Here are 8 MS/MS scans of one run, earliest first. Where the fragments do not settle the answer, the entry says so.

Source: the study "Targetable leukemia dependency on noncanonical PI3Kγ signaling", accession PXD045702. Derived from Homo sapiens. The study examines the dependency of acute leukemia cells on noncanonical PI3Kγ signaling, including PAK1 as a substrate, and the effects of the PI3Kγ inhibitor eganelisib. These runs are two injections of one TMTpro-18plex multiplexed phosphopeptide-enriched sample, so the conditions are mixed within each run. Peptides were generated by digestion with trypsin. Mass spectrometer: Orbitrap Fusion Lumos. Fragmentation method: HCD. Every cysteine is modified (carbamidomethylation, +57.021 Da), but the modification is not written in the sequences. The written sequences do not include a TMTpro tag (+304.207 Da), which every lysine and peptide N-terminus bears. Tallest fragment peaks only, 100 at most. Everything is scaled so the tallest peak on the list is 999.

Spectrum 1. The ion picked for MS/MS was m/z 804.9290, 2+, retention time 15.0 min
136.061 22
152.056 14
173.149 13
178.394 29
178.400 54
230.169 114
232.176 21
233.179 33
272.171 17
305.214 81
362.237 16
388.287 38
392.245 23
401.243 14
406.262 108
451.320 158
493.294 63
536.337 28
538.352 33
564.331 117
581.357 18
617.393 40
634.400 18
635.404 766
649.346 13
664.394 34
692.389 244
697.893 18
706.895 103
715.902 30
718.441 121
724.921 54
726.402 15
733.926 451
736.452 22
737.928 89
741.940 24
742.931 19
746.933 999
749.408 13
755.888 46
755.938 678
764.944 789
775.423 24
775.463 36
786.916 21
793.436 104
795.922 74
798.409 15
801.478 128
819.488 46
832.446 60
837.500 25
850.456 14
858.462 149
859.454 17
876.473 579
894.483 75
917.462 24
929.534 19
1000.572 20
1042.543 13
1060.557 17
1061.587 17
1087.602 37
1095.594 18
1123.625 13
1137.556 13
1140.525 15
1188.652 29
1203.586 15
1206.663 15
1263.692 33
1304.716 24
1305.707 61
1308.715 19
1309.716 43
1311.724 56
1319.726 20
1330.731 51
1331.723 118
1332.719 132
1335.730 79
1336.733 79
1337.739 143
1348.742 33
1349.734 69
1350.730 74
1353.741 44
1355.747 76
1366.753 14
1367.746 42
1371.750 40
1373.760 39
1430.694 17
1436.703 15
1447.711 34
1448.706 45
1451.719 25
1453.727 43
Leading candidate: TSAQTT[Phospho]PSK [99%]
Taxon: Homo sapiens
What each peak is: 305.214: intact tag, 406.262: b1, 451.320: y1, 493.294: b2, 536.337: a3, 538.352: y2, 564.331: b3, 617.393: y3-H2O, 635.404: y3, 664.394: a4, 692.389: b4, 718.441: y4-H3PO4, 755.938: precursor-H3PO4++, 775.423: b5-H2O, 793.436: b5, 795.922: precursor-H2O++, 798.409: y4-H2O, 819.488: y5-H3PO4, 876.473: b6-H3PO4, 917.462: y5, 1060.557: b8-H3PO4, 1140.525: b8-H2O, 1203.586: y8

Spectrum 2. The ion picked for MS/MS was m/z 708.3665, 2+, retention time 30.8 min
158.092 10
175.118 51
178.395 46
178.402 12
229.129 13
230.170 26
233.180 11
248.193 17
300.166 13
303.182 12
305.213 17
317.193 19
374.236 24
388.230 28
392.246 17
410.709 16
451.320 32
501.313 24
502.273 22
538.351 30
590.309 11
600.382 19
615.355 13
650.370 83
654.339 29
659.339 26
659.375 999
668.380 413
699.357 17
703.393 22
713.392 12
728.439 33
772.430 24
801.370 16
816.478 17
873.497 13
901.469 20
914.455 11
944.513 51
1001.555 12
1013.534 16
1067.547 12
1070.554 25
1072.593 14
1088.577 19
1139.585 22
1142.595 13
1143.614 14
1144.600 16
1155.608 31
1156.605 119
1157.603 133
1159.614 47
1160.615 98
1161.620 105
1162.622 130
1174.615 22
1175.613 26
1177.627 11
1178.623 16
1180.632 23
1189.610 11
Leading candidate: S[Phospho]SELLGQAAR [90%]; SS[Phospho]ELLGQAAR [10%]
These differ only in where the modification sits.
Taxon: Homo sapiens
What each peak is under the best match: 158.092: y1-NH3, 175.118: y1, 229.129: y2-NH3, 300.166: y3-NH3, 305.213: intact tag, 317.193: y3, 502.273: y5, 590.309: b3-H3PO4, 615.355: y6, 659.375: precursor-H3PO4++, 699.357: precursor-H2O++, 703.393: b4-H3PO4, 728.439: y7, 801.370: b4, 816.478: b5-H3PO4, 873.497: b6-H3PO4, 914.455: b5, 944.513: y9, 1001.555: b7-H3PO4, 1072.593: b8-H3PO4

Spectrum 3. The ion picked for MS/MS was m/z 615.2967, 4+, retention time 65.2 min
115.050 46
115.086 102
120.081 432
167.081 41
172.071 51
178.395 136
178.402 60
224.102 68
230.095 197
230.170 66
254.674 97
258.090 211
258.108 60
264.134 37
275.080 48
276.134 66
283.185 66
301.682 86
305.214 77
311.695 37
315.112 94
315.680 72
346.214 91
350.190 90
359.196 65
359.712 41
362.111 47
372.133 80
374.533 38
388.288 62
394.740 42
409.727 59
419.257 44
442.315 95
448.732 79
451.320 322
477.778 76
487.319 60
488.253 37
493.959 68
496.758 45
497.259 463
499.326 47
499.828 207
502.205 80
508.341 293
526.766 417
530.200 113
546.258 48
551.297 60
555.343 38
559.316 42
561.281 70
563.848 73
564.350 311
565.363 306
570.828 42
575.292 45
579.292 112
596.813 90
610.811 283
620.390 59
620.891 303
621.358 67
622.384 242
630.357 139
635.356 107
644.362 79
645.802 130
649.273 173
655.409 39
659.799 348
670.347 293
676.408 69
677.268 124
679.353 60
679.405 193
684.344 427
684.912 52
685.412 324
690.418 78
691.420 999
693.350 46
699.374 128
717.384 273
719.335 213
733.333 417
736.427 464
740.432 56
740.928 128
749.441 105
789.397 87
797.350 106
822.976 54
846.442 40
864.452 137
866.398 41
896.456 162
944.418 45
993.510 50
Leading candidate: RFT[Phospho]PPS[Phospho]PAFPCGGGGGK [99%]
Taxon: Homo sapiens
What each peak is: 115.050: internal GG, 120.081: Imm-F, 172.071: internal GGG, 230.095: internal PC-CO, 254.674: y2++, 258.090: internal PC, 275.080: internal CGG, 283.185: y3++, 305.214: intact tag, 311.695: y4++, 315.112: internal PCG, 346.214: b3-H3PO4++, 362.111: internal PPS[Phospho], 372.133: internal PCGG, 394.740: b4-H3PO4++, 448.732: y7++, 451.320: y1, 497.259: y8++, 508.341: y2, 526.766: b6-H3PO4++, 530.200: internal PPS[Phospho]PA, 565.363: y3, 575.292: b7-H3PO4++, 610.811: b8-H3PO4++, 622.384: y4, 659.799: b8++, 677.268: internal PPS[Phospho]PAF, 679.405: y5, 684.344: b9-H3PO4++, 691.420: b3-H3PO4, 733.333: b9++, 736.427: y6, 789.397: b3, 896.456: y7, 993.510: y8

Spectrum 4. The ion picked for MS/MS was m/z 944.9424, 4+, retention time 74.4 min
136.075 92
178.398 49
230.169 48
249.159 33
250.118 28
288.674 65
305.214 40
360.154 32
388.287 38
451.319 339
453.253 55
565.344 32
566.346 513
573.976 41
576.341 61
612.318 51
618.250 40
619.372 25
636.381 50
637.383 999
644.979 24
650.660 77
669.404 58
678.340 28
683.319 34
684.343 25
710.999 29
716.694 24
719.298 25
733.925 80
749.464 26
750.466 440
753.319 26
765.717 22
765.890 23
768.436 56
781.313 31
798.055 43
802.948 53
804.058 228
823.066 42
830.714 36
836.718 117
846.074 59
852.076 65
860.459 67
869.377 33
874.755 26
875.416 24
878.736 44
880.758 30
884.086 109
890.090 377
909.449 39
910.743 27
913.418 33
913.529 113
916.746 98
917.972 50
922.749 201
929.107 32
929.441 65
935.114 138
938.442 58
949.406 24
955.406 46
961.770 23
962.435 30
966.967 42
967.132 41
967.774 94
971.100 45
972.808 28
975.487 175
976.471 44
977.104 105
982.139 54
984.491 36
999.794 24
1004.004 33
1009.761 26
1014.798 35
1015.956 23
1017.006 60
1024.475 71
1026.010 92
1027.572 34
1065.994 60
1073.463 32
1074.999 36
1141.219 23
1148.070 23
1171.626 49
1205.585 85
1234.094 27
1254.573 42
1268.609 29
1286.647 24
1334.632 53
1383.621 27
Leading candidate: RDSLEKES[Phospho]S[Phospho]DDDTPFDGSNYLADK [99%]
Taxon: Homo sapiens
What each peak is: 136.075: Imm-Y, 288.674: b2++, 305.214: intact tag, 360.154: internal PFD, 451.319: y1, 453.253: b5++, 566.346: y2, 576.341: b2, 618.250: internal PFDGSN, 619.372: y3-H2O, 637.383: y3, 669.404: b6++, 733.925: b7++, 750.466: y4, 765.890: y11++, 768.436: b8-H3PO4++, 869.377: b16+++, 909.449: b10-H3PO4++, 913.529: y5, 955.406: b19+++, 966.967: b11-H3PO4++, 1009.761: b20+++, 1015.956: b11++, 1024.475: b12-H3PO4++, 1027.572: y6, 1073.463: b12++, 1074.999: b13-H3PO4++, 1171.626: y8, 1254.573: b16-H3PO4++, 1286.647: y9, 1383.621: b19-H3PO4++

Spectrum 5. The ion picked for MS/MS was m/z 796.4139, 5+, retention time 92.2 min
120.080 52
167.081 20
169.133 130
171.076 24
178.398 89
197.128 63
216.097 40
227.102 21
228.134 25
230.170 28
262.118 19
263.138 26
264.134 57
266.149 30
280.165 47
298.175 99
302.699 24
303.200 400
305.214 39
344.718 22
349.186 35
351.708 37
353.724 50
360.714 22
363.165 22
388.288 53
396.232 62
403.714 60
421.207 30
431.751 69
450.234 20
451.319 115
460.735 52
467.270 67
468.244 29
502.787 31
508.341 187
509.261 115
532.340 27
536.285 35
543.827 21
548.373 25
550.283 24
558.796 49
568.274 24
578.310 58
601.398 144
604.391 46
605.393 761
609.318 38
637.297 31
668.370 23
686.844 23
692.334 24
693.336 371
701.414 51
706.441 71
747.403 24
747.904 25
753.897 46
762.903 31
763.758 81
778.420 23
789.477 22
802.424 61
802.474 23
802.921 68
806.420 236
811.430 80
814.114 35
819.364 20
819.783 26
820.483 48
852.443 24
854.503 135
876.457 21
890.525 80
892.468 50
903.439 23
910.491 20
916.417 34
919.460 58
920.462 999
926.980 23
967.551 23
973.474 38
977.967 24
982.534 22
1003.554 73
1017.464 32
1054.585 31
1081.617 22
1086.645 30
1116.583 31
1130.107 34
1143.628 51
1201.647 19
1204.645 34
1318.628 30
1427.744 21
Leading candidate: GTDDLNPVTSTPAKPSS[Phospho]PPPEFSFNTPGK [75%]; GTDDLNPVTSTPAKPS[Phospho]SPPPEFSFNTPGK [20%]
These differ only in where the modification sits.
Taxon: Homo sapiens
What each peak is under the best match: 120.080: Imm-F, 169.133: internal PV-CO, 197.128: internal PV, 216.097: internal NT, 227.102: internal PE, 228.134: internal LN, 262.118: internal FN, 280.165: internal PVT-H2O, 298.175: internal PVT, 303.200: y3++, 305.214: intact tag, 344.718: y4-H2O++, 353.724: y4++, 363.165: internal FNT, 421.207: internal PPPE, 451.319: y1, 508.341: y2, 568.274: internal PPPEF, 578.310: b3, 601.398: internal PAK, 605.393: y3, 693.336: b4, 706.441: y4, 753.897: y11-H2O++, 762.903: y11++, 778.420: a5, 802.424: y16+++, 802.474: y5-H2O, 802.921: y12-NH3++, 806.420: b5, 811.430: y12++, 820.483: y5, 892.468: a6, 903.439: b6-NH3, 920.462: b6, 967.551: y6, 977.967: y15-H2O++, 1003.554: b14++, 1054.585: y7, 1116.583: b8, 1130.107: b17-H3PO4++, 1201.647: y8, 1427.744: y10

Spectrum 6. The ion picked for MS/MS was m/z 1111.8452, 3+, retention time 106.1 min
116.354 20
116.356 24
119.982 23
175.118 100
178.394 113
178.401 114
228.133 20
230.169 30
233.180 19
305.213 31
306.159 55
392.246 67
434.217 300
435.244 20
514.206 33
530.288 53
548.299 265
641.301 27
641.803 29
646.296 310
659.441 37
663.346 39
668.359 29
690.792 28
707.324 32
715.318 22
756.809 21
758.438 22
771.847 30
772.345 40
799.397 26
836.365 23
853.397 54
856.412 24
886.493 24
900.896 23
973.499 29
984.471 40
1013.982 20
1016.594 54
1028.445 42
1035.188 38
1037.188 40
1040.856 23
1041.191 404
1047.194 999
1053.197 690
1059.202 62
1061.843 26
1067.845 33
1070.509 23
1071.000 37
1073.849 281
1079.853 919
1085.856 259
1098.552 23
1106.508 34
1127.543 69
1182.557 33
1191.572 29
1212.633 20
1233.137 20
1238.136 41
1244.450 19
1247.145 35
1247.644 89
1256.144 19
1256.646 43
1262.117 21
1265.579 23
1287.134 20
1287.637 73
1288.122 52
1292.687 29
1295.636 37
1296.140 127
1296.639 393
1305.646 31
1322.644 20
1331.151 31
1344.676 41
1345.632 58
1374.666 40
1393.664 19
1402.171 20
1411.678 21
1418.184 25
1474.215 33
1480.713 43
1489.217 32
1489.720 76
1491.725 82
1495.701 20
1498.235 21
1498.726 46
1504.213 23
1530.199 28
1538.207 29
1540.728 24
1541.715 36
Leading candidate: SSS[Phospho]PLQLNLLQEEMPRPSES[Phospho]PDQMR [75%]; SS[Phospho]SPLQLNLLQEEMPRPSES[Phospho]PDQMR [10%]; anything else [15%]
These differ only in where the modification sits.
Taxon: Homo sapiens
What each peak is under the best match: 175.118: y1, 305.213: intact tag, 306.159: y2, 392.246: b1, 434.217: y3, 548.299: b3-H3PO4, 641.301: y11-H3PO4++, 641.803: y11-H3PO4++ isotope, 646.296: y5, 715.318: y6-H3PO4, 758.438: b5-H3PO4, 856.412: b5, 886.493: b6-H3PO4, 984.471: b6, 1028.445: y9-H3PO4, 1295.636: b20-H3PO4++

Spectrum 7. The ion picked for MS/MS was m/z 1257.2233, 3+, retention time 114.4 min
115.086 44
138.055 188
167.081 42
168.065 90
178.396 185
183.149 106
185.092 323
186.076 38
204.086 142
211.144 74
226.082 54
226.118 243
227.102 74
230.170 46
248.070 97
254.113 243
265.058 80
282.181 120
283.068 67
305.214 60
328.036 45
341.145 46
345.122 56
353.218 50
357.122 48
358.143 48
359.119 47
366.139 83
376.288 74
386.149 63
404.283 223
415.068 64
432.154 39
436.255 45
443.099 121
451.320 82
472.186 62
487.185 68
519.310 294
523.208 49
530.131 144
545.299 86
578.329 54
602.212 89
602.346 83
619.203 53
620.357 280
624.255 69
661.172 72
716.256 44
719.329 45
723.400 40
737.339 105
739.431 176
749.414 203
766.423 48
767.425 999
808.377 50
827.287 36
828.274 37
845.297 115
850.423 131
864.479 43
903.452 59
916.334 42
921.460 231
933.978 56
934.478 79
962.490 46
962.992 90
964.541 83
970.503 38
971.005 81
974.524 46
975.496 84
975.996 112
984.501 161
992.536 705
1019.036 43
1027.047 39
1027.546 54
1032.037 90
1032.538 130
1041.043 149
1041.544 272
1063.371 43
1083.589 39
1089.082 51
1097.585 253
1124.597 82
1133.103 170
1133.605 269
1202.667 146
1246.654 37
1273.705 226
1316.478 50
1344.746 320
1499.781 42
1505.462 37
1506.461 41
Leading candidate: VDTFPQPLAAPQCHTLLAPEMEDNEMSCS[Phospho]P [98%]
Taxon: Homo sapiens
What each peak is: 183.149: internal PL-CO, 185.092: y2-H3PO4, 211.144: internal PL, 226.118: internal PQ, 227.102: internal PE, 248.070: internal SC, 265.058: y2-H2O, 282.181: internal PLA, 283.068: y2, 305.214: intact tag, 328.036: internal CS[Phospho], 345.122: y3-H3PO4, 353.218: internal PLAA, 358.143: internal PEM, 359.119: internal EDN, 376.288: a1, 386.149: internal PQC, 404.283: b1, 415.068: internal SCS[Phospho], 432.154: y4-H3PO4, 436.255: internal PQPL, 443.099: y3, 487.185: internal PEME, 519.310: b2, 523.208: internal PQCH, 530.131: y4, 578.329: internal PQPLAA, 602.212: internal PEMED, 602.346: b3-H2O, 620.357: b3, 624.255: internal PQCHT, 661.172: y5, 716.256: internal PEMEDN, 737.339: internal PQCHTL, 739.431: a4, 749.414: b4-H2O, 767.425: b4, 864.479: b5, 933.978: b14++, 934.478: b14++ isotope, 964.541: a6, 974.524: b6-H2O, 975.996: b15-NH3++, 984.501: b15++, 992.536: b6, 1032.037: b16-H2O++, 1032.538: b16-NH3++, 1041.043: b16++, 1041.544: b16++ isotope, 1097.585: b17++, 1124.597: b18-NH3++, 1133.103: b18++, 1133.605: b18++ isotope, 1202.667: b8, 1273.705: b9, 1344.746: b10, 1505.462: y12, 1506.461: y12 isotope

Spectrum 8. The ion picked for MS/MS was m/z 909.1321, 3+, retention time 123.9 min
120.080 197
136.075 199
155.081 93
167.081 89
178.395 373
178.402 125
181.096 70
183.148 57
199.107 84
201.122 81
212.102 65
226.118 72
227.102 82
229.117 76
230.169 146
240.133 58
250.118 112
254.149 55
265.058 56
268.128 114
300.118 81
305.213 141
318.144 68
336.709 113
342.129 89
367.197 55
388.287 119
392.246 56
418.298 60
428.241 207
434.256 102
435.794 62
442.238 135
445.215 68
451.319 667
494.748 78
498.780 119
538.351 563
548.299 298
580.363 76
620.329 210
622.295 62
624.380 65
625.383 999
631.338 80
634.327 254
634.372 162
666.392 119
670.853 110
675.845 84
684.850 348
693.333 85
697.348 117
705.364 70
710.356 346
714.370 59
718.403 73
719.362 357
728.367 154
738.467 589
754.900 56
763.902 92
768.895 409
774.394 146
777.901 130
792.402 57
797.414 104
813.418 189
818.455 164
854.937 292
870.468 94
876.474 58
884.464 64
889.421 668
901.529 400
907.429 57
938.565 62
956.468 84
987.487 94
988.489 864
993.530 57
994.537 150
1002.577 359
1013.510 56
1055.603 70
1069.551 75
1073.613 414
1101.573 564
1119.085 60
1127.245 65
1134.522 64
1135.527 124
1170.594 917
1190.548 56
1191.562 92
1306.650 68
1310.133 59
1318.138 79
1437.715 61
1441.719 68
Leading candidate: ENPEDVLS[Phospho]PTSVATYLSSK [95%]
Taxon: Homo sapiens
What each peak is: 136.075: Imm-Y, 181.096: internal PT-H2O, 199.107: internal PT, 201.122: internal LS, 212.102: internal NP, 227.102: internal PE, 265.058: internal S[Phospho]P, 305.213: intact tag, 342.129: internal PED, 434.256: b1, 451.319: y1, 538.351: y2, 548.299: b2, 625.383: y3, 738.467: y4, 774.394: b4, 876.474: precursor-H3PO4+++, 889.421: b5, 901.529: y5, 988.489: b6, 1002.577: y6, 1055.603: y7-H2O, 1073.613: y7, 1101.573: b7, 1170.594: b8-H3PO4